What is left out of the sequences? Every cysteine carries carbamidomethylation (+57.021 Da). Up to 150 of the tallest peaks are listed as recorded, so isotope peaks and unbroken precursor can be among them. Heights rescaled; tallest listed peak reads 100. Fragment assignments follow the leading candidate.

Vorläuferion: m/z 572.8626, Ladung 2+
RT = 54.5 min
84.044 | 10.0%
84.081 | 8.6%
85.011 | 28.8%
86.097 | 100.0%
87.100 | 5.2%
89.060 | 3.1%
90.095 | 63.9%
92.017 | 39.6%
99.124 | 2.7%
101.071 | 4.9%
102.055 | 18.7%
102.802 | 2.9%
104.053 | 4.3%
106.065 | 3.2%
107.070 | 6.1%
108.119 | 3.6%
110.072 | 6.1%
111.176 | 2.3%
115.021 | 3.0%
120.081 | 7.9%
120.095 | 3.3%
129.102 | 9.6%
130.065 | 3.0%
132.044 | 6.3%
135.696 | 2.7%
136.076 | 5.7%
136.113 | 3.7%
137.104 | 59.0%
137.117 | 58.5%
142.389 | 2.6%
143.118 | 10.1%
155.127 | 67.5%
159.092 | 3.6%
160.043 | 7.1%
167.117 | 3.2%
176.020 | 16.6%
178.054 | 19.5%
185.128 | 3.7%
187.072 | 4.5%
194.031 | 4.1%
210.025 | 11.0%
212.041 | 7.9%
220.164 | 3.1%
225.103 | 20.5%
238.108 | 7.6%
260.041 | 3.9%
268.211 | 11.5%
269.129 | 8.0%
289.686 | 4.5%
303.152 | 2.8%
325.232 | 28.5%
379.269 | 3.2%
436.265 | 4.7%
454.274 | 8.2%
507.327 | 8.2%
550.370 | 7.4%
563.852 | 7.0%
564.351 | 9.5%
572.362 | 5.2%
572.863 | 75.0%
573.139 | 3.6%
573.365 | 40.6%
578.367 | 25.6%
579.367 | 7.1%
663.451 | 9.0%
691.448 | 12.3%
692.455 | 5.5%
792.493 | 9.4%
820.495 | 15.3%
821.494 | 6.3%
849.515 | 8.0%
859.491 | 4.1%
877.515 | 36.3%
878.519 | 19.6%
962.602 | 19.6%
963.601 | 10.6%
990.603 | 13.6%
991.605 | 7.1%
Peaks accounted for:
- 155.127: y1
- 268.211: y2
- 325.232: y3
- 454.274: y4
- 379.269: b3
- 507.327: b4
- 578.367: b5
- 289.686: b5(2+)
- 691.448: b6
- 820.495: b7
- 877.515: b8
- 990.603: b9
- 137.117: y1-18
- 436.265: y4-18
- 550.370: a5
- 663.451: a6
- 792.493: a7
- 849.515: a8
- 962.602: a9
- 563.852: precursor-18(2+)
- 564.351: precursor-17(2+)
- 572.863: precursor(2+)
- 84.044: Imm-E-18
- 86.097: Imm-L/I
- 101.071: Imm-Q
- 102.055: Imm-E
- 87.100: Imm-L/I isotope
- 573.365: precursor(2+) isotope
- 579.367: b5 isotope
- 692.455: b6 isotope
- 821.494: b7 isotope
- 878.519: b8 isotope
- 963.601: a9 isotope
- 991.605: b9 isotope
Best candidate: R(+10)VLQALEGLK(+8) (almost certain)
PTMs: a heavy SILAC label on R1 and a heavy SILAC label on K10
Calculated monoisotopic mass: 1143.7095 Da
Explained intensity: 61%
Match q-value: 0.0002

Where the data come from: Organism(s): Homo sapiens. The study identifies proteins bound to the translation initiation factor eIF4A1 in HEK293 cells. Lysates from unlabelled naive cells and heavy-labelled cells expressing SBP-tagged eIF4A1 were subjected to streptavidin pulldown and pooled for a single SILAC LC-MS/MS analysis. Sample conditions: strain: HEK293; material: cells; extract: streptavidin pulldown; silac mix: light naive cells vs heavy SBP-tagged eIF4A1-expressing cells. Protease used: trypsin. Measured on Q Exactive.